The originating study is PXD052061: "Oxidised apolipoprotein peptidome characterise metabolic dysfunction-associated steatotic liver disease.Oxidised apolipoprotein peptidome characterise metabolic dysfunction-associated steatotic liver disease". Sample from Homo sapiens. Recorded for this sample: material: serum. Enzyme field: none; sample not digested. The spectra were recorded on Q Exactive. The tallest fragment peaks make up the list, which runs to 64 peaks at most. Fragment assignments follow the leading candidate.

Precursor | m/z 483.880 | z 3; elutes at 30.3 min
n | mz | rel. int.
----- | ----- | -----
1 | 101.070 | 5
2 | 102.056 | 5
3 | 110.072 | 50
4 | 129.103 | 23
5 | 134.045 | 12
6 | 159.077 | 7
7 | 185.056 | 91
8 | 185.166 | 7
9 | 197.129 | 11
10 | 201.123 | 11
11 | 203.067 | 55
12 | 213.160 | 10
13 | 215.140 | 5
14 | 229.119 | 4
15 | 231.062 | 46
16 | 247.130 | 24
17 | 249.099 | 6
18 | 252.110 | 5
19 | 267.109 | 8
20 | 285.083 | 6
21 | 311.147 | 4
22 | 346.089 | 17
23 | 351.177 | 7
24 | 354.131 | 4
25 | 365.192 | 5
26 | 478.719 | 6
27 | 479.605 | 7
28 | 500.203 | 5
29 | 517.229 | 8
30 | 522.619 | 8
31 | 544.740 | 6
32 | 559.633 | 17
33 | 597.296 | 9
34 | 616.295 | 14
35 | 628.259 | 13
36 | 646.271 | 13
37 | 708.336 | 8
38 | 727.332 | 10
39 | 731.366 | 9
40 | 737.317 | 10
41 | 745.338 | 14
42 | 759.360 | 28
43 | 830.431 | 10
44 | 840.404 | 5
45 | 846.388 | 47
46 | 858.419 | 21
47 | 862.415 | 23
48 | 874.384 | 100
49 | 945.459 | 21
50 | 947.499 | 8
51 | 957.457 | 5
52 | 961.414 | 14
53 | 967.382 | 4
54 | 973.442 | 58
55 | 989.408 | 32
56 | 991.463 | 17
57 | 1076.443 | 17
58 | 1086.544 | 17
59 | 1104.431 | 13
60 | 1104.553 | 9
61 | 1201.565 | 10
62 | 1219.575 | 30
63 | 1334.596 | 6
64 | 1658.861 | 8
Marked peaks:
- 134.045: y1
- 247.130: y2
- 597.296: y6
- 862.415: y8
- 991.463: y9
- 1104.553: y10
- 1219.575: y11
- 1334.596: y12
- 231.062: b2
- 346.089: b3
- 967.382: b9
- 1104.431: b10
- 229.119: y2-18
- 708.336: y7-17
- 973.442: y9-18
- 1086.544: y10-18
- 1201.565: y11-18
- 354.131: b6-18^2+
- 203.067: a2
- 1076.443: a10
- 252.110: int. GGH
- 351.177: int. GGHV
- 101.070: imm Q
- 102.056: imm E
- 110.072: imm H
Call: DDDLEHQGGHVLD (confidence 99%)
Formula: C59H88N18O25
Calculated monoisotopic mass: 1448.6168 Da
Protein: Kininogen-1 (KNG1, P01042)
Protein positions: 480-492
Protein's organism: Homo sapiens